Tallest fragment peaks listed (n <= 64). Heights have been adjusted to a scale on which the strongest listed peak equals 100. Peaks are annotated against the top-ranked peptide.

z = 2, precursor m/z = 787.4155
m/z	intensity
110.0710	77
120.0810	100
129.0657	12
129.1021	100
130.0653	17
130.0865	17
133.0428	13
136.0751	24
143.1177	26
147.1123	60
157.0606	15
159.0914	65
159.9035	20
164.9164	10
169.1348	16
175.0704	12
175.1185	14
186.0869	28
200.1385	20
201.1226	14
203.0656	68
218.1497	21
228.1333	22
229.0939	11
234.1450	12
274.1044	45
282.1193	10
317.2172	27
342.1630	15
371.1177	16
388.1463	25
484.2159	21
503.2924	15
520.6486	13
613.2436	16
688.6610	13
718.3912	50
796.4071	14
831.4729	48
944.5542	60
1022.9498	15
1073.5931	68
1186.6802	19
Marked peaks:
  129.1021 y_1-H2O
  203.0656 b_2
  1073.5931 y_9
  159.0914 W immonium
  147.1123 y_1
  944.5542 y_8
  718.3912 y_6
  831.4729 y_7
  274.1044 b_3
  186.0869 int AN
  317.2172 y_3
  388.1463 b_4
  228.1333 int NL
  218.1497 y_2
  200.1385 y_2-H2O
  1186.6802 y_10
  130.0865 y_1-NH3
  613.2436 b_6-NH3
  371.1177 b_4-NH3
  503.2924 y_4
  201.1226 y_2-NH3
  175.0704 a_2
Best candidate: SDANLELINTWVAK, 99%
PTMs: none | Explained intensity: 64% | Bonds covered: 11 of 13 | Protein: Plasma protease C1 inhibitor (SERPING1, P05155) | Location: 255-268 | Organism: Homo sapiens | Termini: one end was not made by the enzyme | Order not shown by the fragments: S1-D2, N9-T10

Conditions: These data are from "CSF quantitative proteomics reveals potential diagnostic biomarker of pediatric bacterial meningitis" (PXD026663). The sample was obtained from Homo sapiens. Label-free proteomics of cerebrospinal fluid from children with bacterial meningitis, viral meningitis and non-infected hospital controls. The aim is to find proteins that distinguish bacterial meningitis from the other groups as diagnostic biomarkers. The sample: material: cerebrospinal fluid. The digesting enzyme was trypsin. The instrument used was Q Exactive. Charge deconvolution was applied to those fragments whose charge was readable.